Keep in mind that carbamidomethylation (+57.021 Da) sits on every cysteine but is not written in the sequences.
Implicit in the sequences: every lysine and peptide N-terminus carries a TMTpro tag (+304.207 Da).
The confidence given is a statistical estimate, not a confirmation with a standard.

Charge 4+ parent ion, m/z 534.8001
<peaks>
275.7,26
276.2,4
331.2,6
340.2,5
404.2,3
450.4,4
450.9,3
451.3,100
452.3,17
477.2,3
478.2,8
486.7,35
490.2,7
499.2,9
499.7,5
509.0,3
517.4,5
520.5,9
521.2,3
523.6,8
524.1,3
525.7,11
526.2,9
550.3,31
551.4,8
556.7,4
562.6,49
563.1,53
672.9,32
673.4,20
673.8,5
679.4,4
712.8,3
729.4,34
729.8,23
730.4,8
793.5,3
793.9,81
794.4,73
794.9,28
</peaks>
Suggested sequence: QAELHTTSGDIEVK, very likely
Elemental formula: C80[13C]14H156N20[15N]4O31
Precursor mass error: -0.3 ppm
Explained intensity: 47%
Bond coverage: 5 of 13
Organism: Streptomyces formicae
Residues the ladder does not order: Q1-T7, S8-D10
Peak annotations: 275.7 [y2^2+], 340.2 [y3^2+], 451.3 [y1], 452.3 [y1 isotope], 526.2 [y7^2+], 550.3 [y2], 551.4 [y2 isotope], 672.9 [b10^2+], 679.4 [y3], 729.4 [b11^2+], 793.9 [b12^2+]

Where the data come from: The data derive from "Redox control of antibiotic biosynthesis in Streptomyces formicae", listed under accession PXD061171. The origin of the sample is Streptomyces formicae. Sample conditions: material: whole-cell biomass; medium: SFM agar; time: 5 days growth. The protease here was trypsin. Peptides were fragmented with CID and the spectra were recorded on Orbitrap Eclipse. The fragment scans are low resolution (about ±0.5 m/z).